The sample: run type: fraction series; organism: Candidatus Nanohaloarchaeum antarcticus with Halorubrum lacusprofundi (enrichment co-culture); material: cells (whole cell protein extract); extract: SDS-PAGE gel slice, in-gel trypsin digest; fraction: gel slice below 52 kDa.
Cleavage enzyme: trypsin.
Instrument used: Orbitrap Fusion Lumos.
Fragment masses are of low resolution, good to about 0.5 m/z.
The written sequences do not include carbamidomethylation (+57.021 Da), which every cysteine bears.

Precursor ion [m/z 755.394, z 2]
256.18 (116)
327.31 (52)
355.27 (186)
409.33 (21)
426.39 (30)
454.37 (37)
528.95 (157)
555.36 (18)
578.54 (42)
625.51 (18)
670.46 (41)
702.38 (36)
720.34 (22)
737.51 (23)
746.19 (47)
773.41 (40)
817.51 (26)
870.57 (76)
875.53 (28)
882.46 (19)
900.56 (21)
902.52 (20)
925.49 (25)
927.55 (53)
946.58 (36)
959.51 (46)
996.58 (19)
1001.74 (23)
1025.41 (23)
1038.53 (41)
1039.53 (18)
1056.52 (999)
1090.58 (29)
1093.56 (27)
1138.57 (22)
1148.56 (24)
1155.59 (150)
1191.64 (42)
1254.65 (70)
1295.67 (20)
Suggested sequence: GVVVVPGEAFGEHGR - 99%
Chemical formula: C67H104N20O20 | Cleavages seen: 7 of 14 | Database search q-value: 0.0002 | Precursor neutral mass: 1508.773 Da | Residues whose order the peaks leave open: G1-V3, G7-E8, G11-R15
Peak assignments:
  256.18 b3
  327.31 a4
  355.27 b4
  426.39 a5
  454.37 b5
  528.95 y10^2+
  555.36 y5
  578.54 y11^2+
  702.38 y6
  737.51 b8
  773.41 y7
  927.55 a10
  959.51 y9
  1038.53 y10-H2O
  1056.52 y10
  1138.57 y11-NH3
  1155.59 y11
  1254.65 y12